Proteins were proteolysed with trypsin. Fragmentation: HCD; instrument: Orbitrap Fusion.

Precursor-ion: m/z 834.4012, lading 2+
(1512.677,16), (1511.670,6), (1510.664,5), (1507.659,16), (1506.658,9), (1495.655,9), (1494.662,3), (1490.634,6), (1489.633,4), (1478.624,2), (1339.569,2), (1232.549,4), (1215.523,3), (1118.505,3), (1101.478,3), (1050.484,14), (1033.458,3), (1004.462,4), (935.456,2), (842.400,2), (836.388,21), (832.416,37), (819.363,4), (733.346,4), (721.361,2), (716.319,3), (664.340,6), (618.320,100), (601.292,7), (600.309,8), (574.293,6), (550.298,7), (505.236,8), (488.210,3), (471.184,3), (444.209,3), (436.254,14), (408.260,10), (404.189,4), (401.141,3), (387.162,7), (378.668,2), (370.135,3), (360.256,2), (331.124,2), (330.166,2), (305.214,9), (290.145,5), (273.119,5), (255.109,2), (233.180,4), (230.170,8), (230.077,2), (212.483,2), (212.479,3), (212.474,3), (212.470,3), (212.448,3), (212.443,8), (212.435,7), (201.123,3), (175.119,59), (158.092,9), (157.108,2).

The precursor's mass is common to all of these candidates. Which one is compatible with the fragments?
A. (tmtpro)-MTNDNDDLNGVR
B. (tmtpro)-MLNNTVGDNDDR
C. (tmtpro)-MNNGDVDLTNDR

Answer: C

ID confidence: almost certain
Explained peaks: 618.320: y5, 175.119: y1, 832.416: y7, 836.388: b5, 436.254: b1, 1050.484: b7, 408.260: a1, 158.092: y1-NH3, 305.214: intact tag, 505.236: y4, 600.309: y5-H2O, 387.162: y3-NH3, 550.298: b2, 601.292: y5-NH3, 664.340: b3, 290.145: y2, 273.119: y2-NH3, 733.346: y6, 404.189: y3, 819.363: b5-NH3, 1232.549: y11, 1004.462: y9, 1033.458: b7-NH3, 488.210: y4-NH3, 716.319: y6-NH3, 1215.523: y11-NH3, 401.141: internal NNGD, 444.209: internal DLTN, 1101.478: y10-NH3, 1118.505: y10, 935.456: b6, 230.077: internal ND, 721.361: b4, 331.124: internal TND, 157.108: y1-H2O, 330.166: internal DLT